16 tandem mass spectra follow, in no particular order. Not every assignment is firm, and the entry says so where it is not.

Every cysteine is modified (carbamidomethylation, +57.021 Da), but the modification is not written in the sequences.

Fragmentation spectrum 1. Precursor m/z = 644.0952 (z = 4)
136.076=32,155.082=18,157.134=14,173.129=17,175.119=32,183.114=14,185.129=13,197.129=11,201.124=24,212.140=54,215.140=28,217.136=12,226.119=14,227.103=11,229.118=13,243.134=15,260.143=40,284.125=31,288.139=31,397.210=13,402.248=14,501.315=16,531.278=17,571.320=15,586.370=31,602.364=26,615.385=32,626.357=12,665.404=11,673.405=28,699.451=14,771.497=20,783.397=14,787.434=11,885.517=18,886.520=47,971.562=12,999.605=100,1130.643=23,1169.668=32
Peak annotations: 175.119 y1, 402.248 y3, 501.315 y4, 602.364 y5, 673.405 y6, 971.562 y9, 1169.668 y11, 243.134 b2, 397.210 b4, 215.140 a2, 284.125 int(EPG)
Candidate peptides:
1. IEPGEIETVLDAHPTVAQATVNLR - probable, 90%
Calculated mass: 2572.3497 Da; Mass error: +0.8 ppm; Species: Streptomyces rimosus

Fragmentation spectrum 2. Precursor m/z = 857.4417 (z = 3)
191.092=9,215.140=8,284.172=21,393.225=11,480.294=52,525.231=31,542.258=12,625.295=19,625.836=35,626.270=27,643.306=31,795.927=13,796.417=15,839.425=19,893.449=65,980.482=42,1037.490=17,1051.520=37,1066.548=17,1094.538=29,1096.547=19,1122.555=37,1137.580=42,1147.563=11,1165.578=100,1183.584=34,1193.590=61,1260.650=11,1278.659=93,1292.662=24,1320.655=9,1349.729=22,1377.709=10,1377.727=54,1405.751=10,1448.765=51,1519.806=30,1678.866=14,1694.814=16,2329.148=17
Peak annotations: 284.172 y2, 480.294 y4, 893.449 y8, 980.482 y9, 1051.520 y10, 1122.555 y11, 1193.590 y12, 1292.662 y13, 1405.751 y14, 2329.148 y23, 1094.538 b10, 1165.578 b11, 1278.659 b12, 1377.727 b13, 1448.765 b14, 1519.806 b15, 795.927 b16++, 1147.563 b11-H2O, 1260.650 b12-H2O, 1066.548 a10, 1137.580 a11, 1349.729 a13, 215.140 int(IT)
Candidate peptides:
1. KITAYHEGGHALVAAASPNSDPVHK - probable, 90%
Calculated mass: 2569.3037 Da; Mass error: -0.2 ppm; Species: Streptomyces rimosus

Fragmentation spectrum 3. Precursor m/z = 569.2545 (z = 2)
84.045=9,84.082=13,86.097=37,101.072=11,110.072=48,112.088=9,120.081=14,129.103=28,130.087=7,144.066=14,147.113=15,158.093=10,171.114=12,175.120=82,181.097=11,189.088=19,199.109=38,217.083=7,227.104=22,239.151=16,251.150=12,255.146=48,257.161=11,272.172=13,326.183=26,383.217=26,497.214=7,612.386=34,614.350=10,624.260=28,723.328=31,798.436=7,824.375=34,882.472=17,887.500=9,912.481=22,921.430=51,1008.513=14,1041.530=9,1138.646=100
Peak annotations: 175.120 y1, 624.260 y5, 723.328 y6, 824.375 y7, 921.430 y8, 217.083 b2, 158.093 y1-NH3, 189.088 a2, 112.088 immonium R-NH3
Candidate peptides:
1. DTPTVCTGMR - confident, 99%
Calculated mass: 1136.4954 Da; Mass error: -0.9 ppm; Species: Streptomyces rimosus

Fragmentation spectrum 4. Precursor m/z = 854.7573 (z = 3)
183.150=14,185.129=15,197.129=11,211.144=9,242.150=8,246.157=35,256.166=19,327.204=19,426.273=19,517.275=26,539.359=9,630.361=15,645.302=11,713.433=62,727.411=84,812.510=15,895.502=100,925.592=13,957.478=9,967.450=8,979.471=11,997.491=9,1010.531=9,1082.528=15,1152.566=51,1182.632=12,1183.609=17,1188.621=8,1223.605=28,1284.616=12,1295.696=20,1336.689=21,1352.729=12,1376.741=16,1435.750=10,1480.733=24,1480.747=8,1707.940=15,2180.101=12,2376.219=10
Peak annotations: 713.433 y7, 812.510 y8, 925.592 y9, 1376.741 y13, 645.302 b7
Candidate peptides:
1. TAMAQAAPANCVSCGFLVPLAGSLR - possible, 60%

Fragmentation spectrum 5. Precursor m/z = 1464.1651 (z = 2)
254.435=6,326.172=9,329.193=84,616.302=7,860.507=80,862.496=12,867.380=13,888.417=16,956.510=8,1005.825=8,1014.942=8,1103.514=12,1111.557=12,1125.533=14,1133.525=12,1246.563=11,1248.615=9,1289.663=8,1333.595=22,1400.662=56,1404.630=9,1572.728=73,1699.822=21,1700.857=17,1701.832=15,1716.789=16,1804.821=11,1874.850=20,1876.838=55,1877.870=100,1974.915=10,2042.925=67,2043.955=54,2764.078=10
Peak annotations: 329.193 y3, 616.302 y6, 888.417 y10, 1246.563 y14, 1333.595 y15, 1404.630 y16, 1572.728 y18, 1716.789 y20, 1874.850 y22, 2042.925 y24, 867.380 b10-H2O, 326.172 int(PLD)
Candidate peptides:
1. GGAPLDESGTPAASGSPAASGTAEGGSAATDGPR - probable, 90%
Calculated mass: 2926.3177 Da; Mass error: -0.7 ppm; Species: Streptomyces rimosus

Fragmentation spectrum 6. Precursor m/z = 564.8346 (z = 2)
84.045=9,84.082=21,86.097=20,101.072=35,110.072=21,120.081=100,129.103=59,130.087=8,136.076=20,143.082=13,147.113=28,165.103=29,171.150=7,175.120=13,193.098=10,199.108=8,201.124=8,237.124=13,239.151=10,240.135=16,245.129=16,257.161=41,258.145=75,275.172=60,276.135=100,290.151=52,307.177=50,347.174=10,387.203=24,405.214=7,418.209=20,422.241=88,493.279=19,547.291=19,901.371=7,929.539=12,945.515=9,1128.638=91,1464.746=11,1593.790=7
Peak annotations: 147.113 y1, 929.539 y9, 129.103 y1-H2O, 130.087 y1-NH3, 84.045 immonium E-H2O, 84.082 immonium K-NH3, 86.097 immonium L/I
Candidate peptides:
1. AKADEVLAAIK - possible, 60%

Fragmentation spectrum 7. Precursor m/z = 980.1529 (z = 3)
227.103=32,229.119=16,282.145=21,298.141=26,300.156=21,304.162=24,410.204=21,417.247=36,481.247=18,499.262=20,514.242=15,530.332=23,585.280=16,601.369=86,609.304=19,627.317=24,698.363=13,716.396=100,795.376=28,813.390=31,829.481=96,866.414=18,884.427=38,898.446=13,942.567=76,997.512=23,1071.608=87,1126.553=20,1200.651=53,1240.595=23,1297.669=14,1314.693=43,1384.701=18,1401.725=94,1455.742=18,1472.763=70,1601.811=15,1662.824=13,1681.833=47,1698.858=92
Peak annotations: 304.162 y2, 417.247 y3, 530.332 y4, 601.369 y5, 716.396 y6, 829.481 y7, 942.567 y8, 1071.608 y9, 1200.651 y10, 1314.693 y11, 1401.725 y12, 1472.763 y13, 1601.811 y14, 1698.858 y15, 229.119 b2, 300.156 b3, 627.317 b7, 813.390 b8, 884.427 b9, 997.512 b10, 1126.553 b11, 1240.595 b12, 1297.669 y11-NH3, 1384.701 y12-NH3, 1455.742 y13-NH3, 1681.833 y15-NH3, 898.446 y16-NH3++, 282.145 b3-H2O, 410.204 b5-H2O, 481.247 b6-H2O, 609.304 b7-H2O, 795.376 b8-H2O, 866.414 b9-H2O, 227.103 int(PE), 298.141 int(PEA)
Candidate peptides:
1. EVAAGAQWALENPEASNEELLDALIER - confident, 99%
Calculated mass: 2937.4356 Da; Mass error: +0.4 ppm; Species: Streptomyces rimosus

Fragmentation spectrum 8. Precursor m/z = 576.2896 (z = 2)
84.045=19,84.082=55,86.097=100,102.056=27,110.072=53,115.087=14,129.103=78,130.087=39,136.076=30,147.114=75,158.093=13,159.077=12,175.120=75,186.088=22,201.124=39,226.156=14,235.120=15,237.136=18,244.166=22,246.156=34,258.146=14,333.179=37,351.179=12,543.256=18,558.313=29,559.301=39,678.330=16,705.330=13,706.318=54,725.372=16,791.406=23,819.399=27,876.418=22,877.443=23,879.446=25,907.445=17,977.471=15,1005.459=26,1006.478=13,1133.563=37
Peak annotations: 147.114 y1, 333.179 y3, 543.256 b5, 706.318 b6, 819.399 b7, 876.418 b8, 1005.459 b9, 129.103 y1-H2O, 130.087 y1-NH3, 258.146 y2-H2O, 791.406 y7-H2O, 977.471 y9-H2O, 84.045 immonium E-H2O, 84.082 immonium K-NH3, 86.097 immonium L/I, 102.056 immonium E, 136.076 immonium Y
Candidate peptides:
1. RDAEAYLGEK - confident, 99%
Calculated mass: 1150.5619 Da; Mass error: +2.4 ppm; Species: Streptomyces rimosus

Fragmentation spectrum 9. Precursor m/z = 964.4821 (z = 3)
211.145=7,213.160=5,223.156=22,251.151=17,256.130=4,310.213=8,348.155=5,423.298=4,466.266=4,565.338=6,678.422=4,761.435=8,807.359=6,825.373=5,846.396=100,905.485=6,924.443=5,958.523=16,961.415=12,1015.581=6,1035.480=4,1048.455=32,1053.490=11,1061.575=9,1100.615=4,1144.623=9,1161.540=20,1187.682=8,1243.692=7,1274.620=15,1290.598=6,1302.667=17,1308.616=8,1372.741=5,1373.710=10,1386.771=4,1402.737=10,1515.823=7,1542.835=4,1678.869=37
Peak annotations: 846.396 y8, 961.415 y9, 1048.455 y10, 1161.540 y11, 1274.620 y12, 1373.710 y13, 348.155 b3, 825.373 b8, 924.443 b9, 1053.490 b10, 1308.616 b13, 807.359 b8-H2O, 1035.480 b10-H2O, 1290.598 b13-H2O, 211.145 int(PI), 213.160 int(IV), 256.130 int(PGT), 310.213 int(PIV), 423.298 int(PIVL), 466.266 int(PGTPI), 565.338 int(PGTPIV)
Candidate peptides:
1. FAEYAGSVVEPGTPIVLISDPGTESEAR - probable, 90%
Calculated mass: 2890.4236 Da; Mass error: +0.3 ppm; Species: Streptomyces rimosus

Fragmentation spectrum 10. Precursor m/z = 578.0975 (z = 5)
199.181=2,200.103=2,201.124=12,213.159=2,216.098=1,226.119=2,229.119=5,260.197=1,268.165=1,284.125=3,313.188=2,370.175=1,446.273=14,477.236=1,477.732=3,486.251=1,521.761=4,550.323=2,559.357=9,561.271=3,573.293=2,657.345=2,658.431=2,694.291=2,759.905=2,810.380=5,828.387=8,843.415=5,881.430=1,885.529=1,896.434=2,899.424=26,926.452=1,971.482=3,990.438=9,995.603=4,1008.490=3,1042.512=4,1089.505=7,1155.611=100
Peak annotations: 446.273 y4, 559.357 y5, 658.431 y6, 694.291 b6, 990.438 b9, 1089.505 b10
Candidate peptides:
1. TPHNDEPAQVVLSAQSPADAEAVLGTLR - possible, 60%

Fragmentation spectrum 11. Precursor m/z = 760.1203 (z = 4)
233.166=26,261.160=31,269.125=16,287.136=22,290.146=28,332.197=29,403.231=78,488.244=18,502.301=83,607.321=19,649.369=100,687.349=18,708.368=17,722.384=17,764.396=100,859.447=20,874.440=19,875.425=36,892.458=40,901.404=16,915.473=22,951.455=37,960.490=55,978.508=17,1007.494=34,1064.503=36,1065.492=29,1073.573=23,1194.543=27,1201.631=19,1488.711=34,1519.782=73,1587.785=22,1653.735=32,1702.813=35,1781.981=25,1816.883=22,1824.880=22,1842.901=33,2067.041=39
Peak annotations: 290.146 y2, 403.231 y3, 502.301 y4, 649.369 y5, 764.396 y6, 892.458 y7, 1064.503 y9, 1842.901 y17, 287.136 b3, 874.440 y7-H2O, 875.425 y7-NH3, 1824.880 y17-H2O, 269.125 b3-H2O, 901.404 b9-H2O, 607.321 int(PTHTGL)
Candidate peptides:
1. ANTFAEDGLYLPTHTGLTAGDQDFVIDR - probable, 90%
Calculated mass: 3036.4465 Da; Mass error: +1.8 ppm; Species: Streptomyces rimosus

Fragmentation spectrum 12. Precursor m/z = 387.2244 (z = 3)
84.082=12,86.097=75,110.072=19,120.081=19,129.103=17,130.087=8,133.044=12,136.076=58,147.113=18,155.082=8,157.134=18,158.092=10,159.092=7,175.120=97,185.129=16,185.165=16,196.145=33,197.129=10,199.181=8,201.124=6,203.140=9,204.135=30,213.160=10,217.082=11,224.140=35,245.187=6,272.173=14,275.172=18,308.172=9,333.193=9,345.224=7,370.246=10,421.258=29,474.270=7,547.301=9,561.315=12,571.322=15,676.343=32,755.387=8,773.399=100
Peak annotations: 175.120 y1, 345.224 y3, 474.270 y4, 571.322 y5, 308.172 b3, 421.258 b4, 158.092 y1-NH3, 86.097 immonium L/I, 110.072 immonium H
Candidate peptides:
1. HGIIPAPEGLR - confident, 99%
Calculated mass: 1158.6509 Da; Mass error: +0.4 ppm; Species: Streptomyces rimosus

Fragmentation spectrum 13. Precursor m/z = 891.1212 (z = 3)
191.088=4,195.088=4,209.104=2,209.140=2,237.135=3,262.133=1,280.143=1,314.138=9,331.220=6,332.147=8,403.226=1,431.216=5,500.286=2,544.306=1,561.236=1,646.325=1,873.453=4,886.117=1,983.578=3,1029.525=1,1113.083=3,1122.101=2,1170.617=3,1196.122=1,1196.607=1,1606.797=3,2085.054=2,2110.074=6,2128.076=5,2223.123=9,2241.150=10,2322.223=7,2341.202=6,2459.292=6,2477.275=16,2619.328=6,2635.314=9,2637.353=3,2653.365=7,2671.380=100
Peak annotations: 331.220 y2, 646.325 y5, 2128.076 y19, 2241.150 y20, 1170.617 y21++, 2477.275 y22, 195.088 b2, 332.147 b3, 431.216 b4, 544.306 b5, 2110.074 y19-H2O, 2223.123 y20-H2O, 2322.223 y21-H2O, 2459.292 y22-H2O, 314.138 b3-H2O
Candidate peptides:
1. GHHVIAAAENRPQMTGLIEEADRR - probable, 90%
Calculated mass: 2670.3409 Da; Mass error: +0.3 ppm; Species: Streptomyces rimosus

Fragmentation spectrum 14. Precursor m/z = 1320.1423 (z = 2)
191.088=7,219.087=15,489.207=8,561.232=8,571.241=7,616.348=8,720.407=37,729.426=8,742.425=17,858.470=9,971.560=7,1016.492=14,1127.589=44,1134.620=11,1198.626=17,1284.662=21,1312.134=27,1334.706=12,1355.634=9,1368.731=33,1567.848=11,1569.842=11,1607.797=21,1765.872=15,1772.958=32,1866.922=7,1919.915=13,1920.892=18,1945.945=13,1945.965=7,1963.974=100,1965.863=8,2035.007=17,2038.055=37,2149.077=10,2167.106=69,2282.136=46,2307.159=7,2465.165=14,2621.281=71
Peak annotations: 720.407 y6, 1284.662 y12, 2038.055 y18, 2167.106 y19, 2282.136 y20, 1355.634 b11, 2465.165 b22, 2149.077 y19-H2O
Candidate peptides:
1. EIDDEPCQLVRPPSAPDFAVLDR - probable, 90%
Calculated mass: 2638.2697 Da; Mass error: +0.1 ppm; Species: Streptomyces rimosus

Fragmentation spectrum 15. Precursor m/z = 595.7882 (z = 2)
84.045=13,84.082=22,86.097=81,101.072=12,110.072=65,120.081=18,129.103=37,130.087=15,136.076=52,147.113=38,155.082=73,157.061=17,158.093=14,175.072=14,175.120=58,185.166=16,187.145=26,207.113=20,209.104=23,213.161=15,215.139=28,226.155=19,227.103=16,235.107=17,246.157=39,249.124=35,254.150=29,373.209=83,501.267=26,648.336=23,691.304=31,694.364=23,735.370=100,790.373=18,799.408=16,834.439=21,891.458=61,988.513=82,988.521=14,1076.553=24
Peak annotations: 147.113 y1, 373.209 y3, 501.267 y5, 648.336 y6, 735.370 y7, 834.439 y8, 891.458 y9, 988.513 y10, 129.103 y1-H2O, 130.087 y1-NH3, 175.072 a2, 254.150 int(PGV), 84.045 immonium E-H2O, 84.082 immonium K-NH3, 120.081 immonium F
Candidate peptides:
1. SDPGVSFGAPEK - confident, 99%
Calculated mass: 1189.5615 Da; Mass error: +0.3 ppm; Species: Streptomyces rimosus

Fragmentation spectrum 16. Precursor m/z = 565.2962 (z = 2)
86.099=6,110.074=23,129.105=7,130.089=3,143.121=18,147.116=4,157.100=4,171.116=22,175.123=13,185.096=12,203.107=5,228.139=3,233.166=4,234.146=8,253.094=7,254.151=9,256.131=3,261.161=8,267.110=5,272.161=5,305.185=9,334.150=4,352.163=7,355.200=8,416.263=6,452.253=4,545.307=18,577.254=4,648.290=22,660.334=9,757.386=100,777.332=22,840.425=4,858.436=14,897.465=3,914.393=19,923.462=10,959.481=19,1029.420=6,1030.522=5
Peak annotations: 416.263 y4, 545.307 y5, 660.334 y6, 757.386 y7, 858.436 y8, 959.481 y9, 1030.522 y10, 272.161 b3, 840.425 y8-H2O, 254.151 b3-H2O, 355.200 b4-H2O, 452.253 b5-H2O
Candidate peptides:
1. VATTPDEAVAR - confident, 99%
Calculated mass: 1128.5775 Da; Mass error: +0.3 ppm; Species: Streptomyces rimosus

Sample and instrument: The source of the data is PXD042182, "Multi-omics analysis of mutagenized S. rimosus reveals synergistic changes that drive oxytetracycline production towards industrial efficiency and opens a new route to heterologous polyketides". The sample derives from Streptomyces rimosus subsp. rimosus. The digesting enzyme was trypsin. Recorded on Q Exactive HF. The peak lists were processed by MaxQuant, which moves fragments of known charge to their 1+ m/z.